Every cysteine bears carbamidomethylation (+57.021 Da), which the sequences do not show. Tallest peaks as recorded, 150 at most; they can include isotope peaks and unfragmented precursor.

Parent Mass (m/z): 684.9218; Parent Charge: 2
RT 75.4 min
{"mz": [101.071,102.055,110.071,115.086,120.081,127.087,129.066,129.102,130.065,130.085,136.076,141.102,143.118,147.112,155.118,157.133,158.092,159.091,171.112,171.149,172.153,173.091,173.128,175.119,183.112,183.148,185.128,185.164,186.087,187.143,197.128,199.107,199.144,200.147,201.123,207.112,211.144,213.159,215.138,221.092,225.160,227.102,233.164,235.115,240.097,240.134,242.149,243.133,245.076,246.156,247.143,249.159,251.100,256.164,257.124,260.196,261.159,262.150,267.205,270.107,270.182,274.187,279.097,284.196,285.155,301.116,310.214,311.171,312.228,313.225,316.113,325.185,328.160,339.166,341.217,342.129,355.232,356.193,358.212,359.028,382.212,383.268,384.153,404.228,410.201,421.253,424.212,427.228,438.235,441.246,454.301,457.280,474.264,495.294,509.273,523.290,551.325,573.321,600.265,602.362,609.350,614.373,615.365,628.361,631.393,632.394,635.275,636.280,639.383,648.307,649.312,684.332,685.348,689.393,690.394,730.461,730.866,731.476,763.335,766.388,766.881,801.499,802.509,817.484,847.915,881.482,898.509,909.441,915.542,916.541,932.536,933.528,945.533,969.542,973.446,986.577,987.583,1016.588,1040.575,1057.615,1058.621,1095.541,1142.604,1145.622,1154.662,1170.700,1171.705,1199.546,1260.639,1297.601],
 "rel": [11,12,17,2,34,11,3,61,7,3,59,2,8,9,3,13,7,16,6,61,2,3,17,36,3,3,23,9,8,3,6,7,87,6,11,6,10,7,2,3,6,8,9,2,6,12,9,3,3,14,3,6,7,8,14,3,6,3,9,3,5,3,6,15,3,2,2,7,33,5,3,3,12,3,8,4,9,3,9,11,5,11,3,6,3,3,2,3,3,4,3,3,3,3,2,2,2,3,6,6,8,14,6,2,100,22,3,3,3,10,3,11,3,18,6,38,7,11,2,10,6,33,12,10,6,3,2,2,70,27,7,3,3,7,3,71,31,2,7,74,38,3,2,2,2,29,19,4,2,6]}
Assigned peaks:
631.39  y5+
199.14  b2+
1057.62  y10+
986.58  y9+
915.54  y8+
171.15  a2+
730.46  y6+
1058.62  y10+ isotope
175.12  y1+
120.08  imm. F
312.23  b3+
801.50  y7+
987.58  y9+ isotope
1170.70  y11+
916.54  y8+ isotope
185.13  IA internal
632.39  y5+ isotope
1171.71  y11+ isotope
284.20  VIA internal
257.12  AAN internal
157.13  IA-CO internal
328.16  AANA internal
802.51  y7+ isotope
383.27  b4+
211.14  PI internal
185.16  VI-CO internal
233.16  IF-CO internal
355.23  VIAA internal
358.21  PIF internal
256.16  IAA internal
186.09  AN internal
143.12  AV-CO internal
213.16  VI internal
158.09  y1-NH3+
200.15  b2+ isotope
404.23  y3-NH3+
261.16  IF internal
171.11  AV internal
197.13  VP internal
382.21  NAVP internal
183.15  PI-CO internal
285.16  NAV internal
639.38  b7+
421.25  y3+
356.19  ANAV internal
457.28  VPIF internal
247.14  FV internal
274.19  y2+
454.30  b5+
172.15  a2+ isotope
898.51  y8-NH3+
310.21  VPI internal
Sequence: VVIAANAVPIFVR
Assignment confidence: firm, 99%
Mods: none | Elemental formula: C65H109N17O15 | Calculated monoisotopic mass: 1367.8289 Da | Explained intensity: 61% | Cleavages seen: 10 of 12 | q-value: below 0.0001 | Precursor neutral mass: 1367.829 Da

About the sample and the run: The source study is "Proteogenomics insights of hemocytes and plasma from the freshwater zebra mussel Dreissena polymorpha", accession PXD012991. The sample was obtained from Dreissena polymorpha. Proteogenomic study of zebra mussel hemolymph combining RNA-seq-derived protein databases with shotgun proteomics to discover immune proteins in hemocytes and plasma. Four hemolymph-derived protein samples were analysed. Enzymatic digestion was performed using trypsin. The mass spectrometer used for acquisition was Q Exactive.